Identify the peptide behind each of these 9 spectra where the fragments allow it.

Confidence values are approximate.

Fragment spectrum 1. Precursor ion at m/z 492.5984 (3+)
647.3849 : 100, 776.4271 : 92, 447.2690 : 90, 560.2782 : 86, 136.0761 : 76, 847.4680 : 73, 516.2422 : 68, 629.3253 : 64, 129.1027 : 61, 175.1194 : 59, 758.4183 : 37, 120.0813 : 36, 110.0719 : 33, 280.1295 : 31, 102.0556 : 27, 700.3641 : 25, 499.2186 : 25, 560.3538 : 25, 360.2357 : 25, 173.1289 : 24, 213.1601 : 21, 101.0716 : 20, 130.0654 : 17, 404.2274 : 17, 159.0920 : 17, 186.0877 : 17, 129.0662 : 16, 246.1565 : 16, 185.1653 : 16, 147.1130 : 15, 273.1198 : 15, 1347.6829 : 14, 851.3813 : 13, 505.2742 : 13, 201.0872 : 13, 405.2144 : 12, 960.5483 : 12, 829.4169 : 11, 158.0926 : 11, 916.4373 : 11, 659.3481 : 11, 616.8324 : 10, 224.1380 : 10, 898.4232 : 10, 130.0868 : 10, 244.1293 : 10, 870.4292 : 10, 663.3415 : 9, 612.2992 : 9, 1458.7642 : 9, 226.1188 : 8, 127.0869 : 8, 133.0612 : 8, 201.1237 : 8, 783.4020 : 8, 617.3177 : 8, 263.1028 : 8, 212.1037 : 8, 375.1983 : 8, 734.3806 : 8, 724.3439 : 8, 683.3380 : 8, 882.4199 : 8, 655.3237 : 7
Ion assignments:
ion	m/z
y1	175.1194
y3	360.2357
y4	447.2690
y4(2+)	224.1380
y5	560.3538
y6	647.3849
y7	776.4271
y8	847.4680
y9	960.5483
y12(2+)	616.8324
y13	1347.6829
b2	244.1293
b5	516.2422
b6	629.3253
b7	700.3641
b9	916.4373
y1-17	158.0926
y7-18	758.4183
b2-18	226.1188
b5-17	499.2186
b6-17	612.2992
b7-17	683.3380
b9-18	898.4232
internal SL-28	173.1289
internal GQ	186.0877
internal AE	201.0872
internal SL	201.1237
internal SGQ	273.1198
imm Q	101.0716
imm E	102.0556
Best hit: KN(+0.98)SGQLAESLSGKR
Estimated confidence: fairly high, 95%

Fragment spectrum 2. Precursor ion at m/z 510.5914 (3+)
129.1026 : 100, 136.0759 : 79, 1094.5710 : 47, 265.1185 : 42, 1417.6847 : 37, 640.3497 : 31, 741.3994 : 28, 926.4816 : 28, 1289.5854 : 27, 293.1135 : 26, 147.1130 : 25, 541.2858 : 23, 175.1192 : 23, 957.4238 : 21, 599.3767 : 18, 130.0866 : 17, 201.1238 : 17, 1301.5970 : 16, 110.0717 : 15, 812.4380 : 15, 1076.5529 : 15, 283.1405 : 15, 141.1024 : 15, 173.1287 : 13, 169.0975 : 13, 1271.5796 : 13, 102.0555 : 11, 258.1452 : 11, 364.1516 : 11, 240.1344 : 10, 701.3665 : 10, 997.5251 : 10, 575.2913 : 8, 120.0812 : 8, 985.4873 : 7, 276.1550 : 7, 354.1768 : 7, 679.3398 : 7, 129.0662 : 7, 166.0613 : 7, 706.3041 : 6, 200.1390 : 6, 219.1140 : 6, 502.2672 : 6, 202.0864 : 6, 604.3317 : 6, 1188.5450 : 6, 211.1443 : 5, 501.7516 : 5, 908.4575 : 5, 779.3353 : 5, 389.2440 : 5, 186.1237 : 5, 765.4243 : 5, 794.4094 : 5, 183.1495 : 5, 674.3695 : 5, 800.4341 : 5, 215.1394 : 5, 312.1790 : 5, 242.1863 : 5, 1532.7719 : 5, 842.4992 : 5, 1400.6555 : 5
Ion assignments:
ion	m/z
y1	175.1192
y2	312.1790
y4	541.2858
y5	640.3497
y6	741.3994
y7	812.4380
y8	926.4816
y9	997.5251
y10	1094.5710
b2	293.1135
b3	364.1516
y10-18	1076.5529
a2	265.1185
internal AP-28	141.1024
internal AP	169.0975
internal TV-28	173.1287
internal TV	201.1238
internal AAP	240.1344
internal PAN	283.1405
internal APAN	354.1768
imm E	102.0555
imm H	110.0717
imm Y	136.0759
Best hit: YEAAPANATVTQHR isolated at M+1
Estimated confidence: high, 99%

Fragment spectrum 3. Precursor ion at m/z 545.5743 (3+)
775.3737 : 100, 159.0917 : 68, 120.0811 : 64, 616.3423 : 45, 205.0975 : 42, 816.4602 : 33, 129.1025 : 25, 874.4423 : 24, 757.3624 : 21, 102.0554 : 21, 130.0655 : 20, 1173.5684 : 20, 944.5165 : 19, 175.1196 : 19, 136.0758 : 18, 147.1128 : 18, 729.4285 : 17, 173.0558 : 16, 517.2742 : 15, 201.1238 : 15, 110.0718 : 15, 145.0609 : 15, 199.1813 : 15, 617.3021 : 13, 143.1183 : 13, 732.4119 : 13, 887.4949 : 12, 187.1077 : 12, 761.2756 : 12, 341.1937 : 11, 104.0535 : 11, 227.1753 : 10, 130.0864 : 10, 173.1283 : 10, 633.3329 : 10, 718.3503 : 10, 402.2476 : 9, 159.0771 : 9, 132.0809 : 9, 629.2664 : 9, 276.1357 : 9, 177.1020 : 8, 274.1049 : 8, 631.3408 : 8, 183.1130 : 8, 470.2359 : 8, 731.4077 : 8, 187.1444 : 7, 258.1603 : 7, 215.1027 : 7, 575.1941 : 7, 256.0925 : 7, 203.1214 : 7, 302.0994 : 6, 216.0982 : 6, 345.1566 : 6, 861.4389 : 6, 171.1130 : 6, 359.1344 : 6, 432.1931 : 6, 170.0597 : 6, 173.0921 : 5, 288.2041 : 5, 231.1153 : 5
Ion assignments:
ion	m/z
y1	147.1128
y3	341.1937
y4	470.2359
y5	617.3021
y6	718.3503
y7	775.3737
y8	874.4423
b2	173.0558
b3	302.0994
b6	575.1941
b7	761.2756
y1-18	129.1025
y1-17	130.0864
y7-18	757.3624
a2	145.0609
a3	274.1049
internal TG	159.0771
internal GDW	359.1344
imm E	102.0554
imm H	110.0718
imm F	120.0811
imm W	159.0917
Best hit: N(+0.98)GETGDWVGTFEGHK
Estimated confidence: high, 98%

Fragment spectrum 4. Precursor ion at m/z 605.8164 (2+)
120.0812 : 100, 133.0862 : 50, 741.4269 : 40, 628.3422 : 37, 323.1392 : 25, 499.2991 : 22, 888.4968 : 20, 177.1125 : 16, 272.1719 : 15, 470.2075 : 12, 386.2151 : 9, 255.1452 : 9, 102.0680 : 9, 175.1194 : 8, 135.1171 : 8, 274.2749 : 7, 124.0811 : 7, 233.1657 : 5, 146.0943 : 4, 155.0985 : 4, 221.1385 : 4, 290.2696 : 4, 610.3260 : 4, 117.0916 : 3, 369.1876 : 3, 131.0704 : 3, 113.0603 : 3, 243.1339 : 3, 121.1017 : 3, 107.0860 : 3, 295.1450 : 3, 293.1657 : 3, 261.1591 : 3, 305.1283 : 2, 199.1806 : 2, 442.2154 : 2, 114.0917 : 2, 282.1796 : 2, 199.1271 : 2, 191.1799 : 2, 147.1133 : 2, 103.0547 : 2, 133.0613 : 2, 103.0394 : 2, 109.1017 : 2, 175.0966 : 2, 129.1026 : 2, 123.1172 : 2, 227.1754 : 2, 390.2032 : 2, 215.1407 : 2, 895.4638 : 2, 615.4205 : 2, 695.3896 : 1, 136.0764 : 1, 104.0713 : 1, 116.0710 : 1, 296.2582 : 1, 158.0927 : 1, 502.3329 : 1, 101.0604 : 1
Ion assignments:
ion	m/z
y1	175.1194
y2	272.1719
y3	386.2151
y4	499.2991
y5	628.3422
y6	741.4269
y7	888.4968
b2	323.1392
b3	470.2075
y1-17	158.0927
y2-17	255.1452
y3-17	369.1876
y5-18	610.3260
b2-18	305.1283
a2	295.1450
a3	442.2154
internal LE-28	215.1407
internal FL-28	233.1657
internal LE	243.1339
internal FL	261.1591
internal FLE	390.2032
imm F	120.0812
Best hit: (+27.99)-FFFLELNPR
Estimated confidence: fairly high, 85%
Alternative assignments: none of these [very low, 15%]

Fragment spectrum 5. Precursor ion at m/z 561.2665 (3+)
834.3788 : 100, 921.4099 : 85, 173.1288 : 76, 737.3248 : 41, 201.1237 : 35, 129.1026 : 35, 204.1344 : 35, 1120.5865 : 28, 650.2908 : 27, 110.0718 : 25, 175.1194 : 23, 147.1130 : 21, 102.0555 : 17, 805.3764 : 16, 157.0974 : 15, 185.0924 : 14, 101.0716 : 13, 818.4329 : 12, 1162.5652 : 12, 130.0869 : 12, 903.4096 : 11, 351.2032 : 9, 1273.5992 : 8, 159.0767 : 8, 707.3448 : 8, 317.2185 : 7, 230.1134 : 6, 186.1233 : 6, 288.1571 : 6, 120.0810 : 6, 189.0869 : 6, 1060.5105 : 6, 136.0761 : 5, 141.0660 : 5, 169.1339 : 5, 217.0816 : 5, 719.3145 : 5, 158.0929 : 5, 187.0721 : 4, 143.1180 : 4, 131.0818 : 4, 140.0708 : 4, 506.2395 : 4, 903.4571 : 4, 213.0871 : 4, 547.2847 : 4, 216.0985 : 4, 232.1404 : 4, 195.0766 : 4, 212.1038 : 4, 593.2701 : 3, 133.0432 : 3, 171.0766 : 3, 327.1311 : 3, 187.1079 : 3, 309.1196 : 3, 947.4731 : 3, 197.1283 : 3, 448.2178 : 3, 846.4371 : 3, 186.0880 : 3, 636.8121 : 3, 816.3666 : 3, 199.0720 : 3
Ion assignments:
ion	m/z
y1	175.1194
y7	818.4329
y8	947.4731
y10	1162.5652
b2	159.0767
y1-17	158.0929
y11-17	1273.5992
y11-18(2+)	636.8121
b2-18	141.0660
a2	131.0818
imm Q	101.0716
imm E	102.0555
Best hit: ASETQTNEAEDKLSR isolated at M+3
Estimated confidence: very low, 25%
Alternative assignments: ASETQ(+0.98)TNEAEDKLSR isolated at M+2 [very low, 25%]; none of these [low, 50%]
The 1 Da shift has two readings: isotope or deamidation.

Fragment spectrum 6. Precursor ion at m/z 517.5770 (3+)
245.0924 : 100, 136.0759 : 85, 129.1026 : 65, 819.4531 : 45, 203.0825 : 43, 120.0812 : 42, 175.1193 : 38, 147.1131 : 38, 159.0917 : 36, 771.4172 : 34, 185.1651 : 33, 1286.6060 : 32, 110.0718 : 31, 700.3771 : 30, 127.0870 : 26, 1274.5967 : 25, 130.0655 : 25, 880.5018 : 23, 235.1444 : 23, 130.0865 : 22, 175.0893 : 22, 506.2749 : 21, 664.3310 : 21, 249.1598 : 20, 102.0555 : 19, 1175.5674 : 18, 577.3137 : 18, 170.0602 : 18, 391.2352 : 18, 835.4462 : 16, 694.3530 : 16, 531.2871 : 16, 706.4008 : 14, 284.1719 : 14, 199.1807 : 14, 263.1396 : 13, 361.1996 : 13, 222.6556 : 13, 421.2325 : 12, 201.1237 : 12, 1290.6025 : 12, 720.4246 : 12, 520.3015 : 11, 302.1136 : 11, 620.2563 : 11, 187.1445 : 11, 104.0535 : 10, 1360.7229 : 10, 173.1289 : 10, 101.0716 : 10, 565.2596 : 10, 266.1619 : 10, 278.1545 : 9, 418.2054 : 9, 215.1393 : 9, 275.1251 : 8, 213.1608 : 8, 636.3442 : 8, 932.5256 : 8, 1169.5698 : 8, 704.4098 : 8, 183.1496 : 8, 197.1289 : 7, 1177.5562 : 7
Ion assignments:
ion	m/z
y1	147.1131
y2	284.1719
y3	421.2325
y4	520.3015
y6	720.4246
y7	835.4462
b2	245.0924
b3	302.1136
y1-18	129.1026
y1-17	130.0865
y2-18	266.1619
imm H	110.0718
imm F	120.0812
imm W	159.0917
Best hit: FN(-17.03)GNNWDSIVHHK
Estimated confidence: medium, 65%
Alternative assignments: none of these [very low, 35%]

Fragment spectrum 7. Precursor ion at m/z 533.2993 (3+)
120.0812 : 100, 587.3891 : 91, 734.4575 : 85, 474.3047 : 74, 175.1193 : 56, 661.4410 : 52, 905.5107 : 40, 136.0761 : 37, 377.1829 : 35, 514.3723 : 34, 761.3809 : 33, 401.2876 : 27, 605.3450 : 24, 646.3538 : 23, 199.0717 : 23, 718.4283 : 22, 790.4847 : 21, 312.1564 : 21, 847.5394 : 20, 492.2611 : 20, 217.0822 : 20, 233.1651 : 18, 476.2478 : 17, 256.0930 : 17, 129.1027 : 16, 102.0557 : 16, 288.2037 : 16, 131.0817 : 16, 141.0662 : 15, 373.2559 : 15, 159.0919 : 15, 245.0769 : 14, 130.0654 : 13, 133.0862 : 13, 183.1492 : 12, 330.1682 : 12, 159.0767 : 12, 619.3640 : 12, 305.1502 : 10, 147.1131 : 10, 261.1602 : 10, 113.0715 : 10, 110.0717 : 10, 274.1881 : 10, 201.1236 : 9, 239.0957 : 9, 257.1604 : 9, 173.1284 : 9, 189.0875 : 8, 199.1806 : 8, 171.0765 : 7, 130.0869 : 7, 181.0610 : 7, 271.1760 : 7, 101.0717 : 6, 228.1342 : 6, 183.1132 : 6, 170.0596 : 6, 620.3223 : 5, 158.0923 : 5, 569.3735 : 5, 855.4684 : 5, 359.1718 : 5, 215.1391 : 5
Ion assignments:
ion	m/z
y1	175.1193
y2	274.1881
y4	492.2611
y5	605.3450
y6	718.4283
b3	228.1342
y1-17	158.0923
y2-17	257.1604
imm Q	101.0717
imm H	110.0717
Best hit: GLGHTVQSVILMSVR isolated at M+1
Estimated confidence: medium, 65%
Alternative assignments: GLGHTVQ(+0.98)SVILMSVR [very low, 5%]; none of these [very low, 30%]
The 1 Da shift has two readings: isotope or deamidation.

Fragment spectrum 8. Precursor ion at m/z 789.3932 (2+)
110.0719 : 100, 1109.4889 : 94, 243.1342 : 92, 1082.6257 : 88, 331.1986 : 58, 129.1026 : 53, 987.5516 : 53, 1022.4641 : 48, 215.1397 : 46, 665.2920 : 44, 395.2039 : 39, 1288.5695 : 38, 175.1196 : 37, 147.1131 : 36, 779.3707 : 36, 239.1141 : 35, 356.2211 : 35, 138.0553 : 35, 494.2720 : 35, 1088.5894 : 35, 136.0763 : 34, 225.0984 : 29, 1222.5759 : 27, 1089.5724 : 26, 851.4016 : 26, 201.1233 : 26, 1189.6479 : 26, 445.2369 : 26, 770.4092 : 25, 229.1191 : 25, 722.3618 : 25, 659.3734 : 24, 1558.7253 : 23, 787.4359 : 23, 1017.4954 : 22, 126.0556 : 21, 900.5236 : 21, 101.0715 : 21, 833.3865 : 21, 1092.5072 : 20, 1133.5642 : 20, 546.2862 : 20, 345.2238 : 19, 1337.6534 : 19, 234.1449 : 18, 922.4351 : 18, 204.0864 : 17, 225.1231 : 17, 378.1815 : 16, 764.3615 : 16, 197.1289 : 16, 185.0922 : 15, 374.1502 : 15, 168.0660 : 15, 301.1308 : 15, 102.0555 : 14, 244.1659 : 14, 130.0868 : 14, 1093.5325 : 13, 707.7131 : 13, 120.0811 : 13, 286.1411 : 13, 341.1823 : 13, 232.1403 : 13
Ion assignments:
ion	m/z
y1	147.1131
y3	378.1815
y6	665.2920
y7	764.3615
y8	851.4016
y10	1022.4641
y11	1109.4889
y12	1222.5759
b2	243.1342
b3	356.2211
y1-18	129.1026
y1-17	130.0868
y8-18	833.3865
b2-18	225.1231
a1	102.0555
a2	215.1397
Best hit: ELILSGNSVGTEGC(+71.04)K
Estimated confidence: medium, 75%
Alternative assignments: none of these [very low, 25%]

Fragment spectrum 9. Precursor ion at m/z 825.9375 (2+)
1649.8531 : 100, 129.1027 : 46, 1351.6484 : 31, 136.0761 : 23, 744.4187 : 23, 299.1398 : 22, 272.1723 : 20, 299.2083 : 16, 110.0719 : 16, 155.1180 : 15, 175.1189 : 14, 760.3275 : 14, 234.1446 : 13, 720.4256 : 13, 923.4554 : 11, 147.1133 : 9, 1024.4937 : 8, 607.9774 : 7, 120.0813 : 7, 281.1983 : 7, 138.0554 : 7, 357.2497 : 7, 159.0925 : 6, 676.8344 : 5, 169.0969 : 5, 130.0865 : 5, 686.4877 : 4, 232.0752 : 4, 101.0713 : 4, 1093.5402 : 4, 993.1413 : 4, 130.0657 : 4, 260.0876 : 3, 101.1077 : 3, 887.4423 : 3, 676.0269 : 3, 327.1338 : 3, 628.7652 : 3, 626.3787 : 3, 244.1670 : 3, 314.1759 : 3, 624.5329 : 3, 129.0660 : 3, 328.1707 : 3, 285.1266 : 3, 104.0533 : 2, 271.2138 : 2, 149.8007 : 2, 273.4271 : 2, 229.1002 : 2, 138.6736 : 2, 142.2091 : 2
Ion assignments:
ion	m/z
y1	147.1133
y2	234.1446
y8	923.4554
y9	1024.4937
y12	1351.6484
b3	299.2083
b6	626.3787
y1-18	129.1027
y1-17	130.0865
b3-18	281.1983
a1	101.1077
a3	271.2138
precursor	1649.8531
internal PMV	328.1707
imm M	104.0533
Best hit: KVAPMVTVEC(+57.02)TTVSK isolated at M+1
Estimated confidence: medium, 80%
Alternative assignments: none of these [very low, 20%]

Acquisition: Sample: Trypanosoma brucei. The proteins were cleaved with trypsin. The instrument used was Q Exactive. Fragment m/z values are singly charged equivalents where a charge could be assigned, and as recorded otherwise.